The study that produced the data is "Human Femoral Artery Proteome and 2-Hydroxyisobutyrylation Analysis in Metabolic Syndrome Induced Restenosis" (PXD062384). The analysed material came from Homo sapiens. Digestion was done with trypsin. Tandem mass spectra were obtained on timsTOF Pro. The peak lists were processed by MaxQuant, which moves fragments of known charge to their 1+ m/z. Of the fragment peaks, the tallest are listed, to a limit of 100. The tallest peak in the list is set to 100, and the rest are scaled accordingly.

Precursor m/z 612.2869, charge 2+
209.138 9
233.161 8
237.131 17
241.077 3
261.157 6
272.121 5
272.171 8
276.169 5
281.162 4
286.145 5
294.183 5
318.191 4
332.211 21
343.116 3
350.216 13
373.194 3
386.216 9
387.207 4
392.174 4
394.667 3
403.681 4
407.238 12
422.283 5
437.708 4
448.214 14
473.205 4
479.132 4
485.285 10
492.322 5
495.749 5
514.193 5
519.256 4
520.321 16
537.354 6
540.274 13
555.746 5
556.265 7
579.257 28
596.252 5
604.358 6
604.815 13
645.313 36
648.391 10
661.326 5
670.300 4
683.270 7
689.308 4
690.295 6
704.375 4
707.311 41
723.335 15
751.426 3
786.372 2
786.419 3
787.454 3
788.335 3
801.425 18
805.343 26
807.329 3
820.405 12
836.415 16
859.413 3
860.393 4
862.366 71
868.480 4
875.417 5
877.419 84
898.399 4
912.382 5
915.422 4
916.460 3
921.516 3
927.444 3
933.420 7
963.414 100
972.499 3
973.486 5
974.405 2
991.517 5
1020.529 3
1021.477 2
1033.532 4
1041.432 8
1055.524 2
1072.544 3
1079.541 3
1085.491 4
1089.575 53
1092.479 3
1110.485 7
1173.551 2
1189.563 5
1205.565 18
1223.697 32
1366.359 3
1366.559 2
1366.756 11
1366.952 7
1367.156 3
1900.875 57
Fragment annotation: y8 (963.414), y7 (862.366), y5 (645.313), b5 (579.257), y6 (805.343), y4 (485.285), y3 (386.216), a2 (233.161), y2 (272.171), y9 (1110.485), b2 (261.157), y9(2+) (555.746), y8-18(2+) (473.205), y9-18 (1092.479), y6-17(2+) (394.667)
Rank 1: LFTGC[+57.0215]C[+57.0215]VNPR
ID confidence: firm
Other candidates: none in contention
Modifications: carbamidomethylation on C5 and carbamidomethylation on C6; Chemical formula: C51H82N16O15S2; Theoretical neutral mass: 1222.5587 Da; Precursor error: +0.4 ppm; Cleavages seen: 8 of 9; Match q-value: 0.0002; Organism: Homo sapiens; Order not shown by the fragments: P9-R10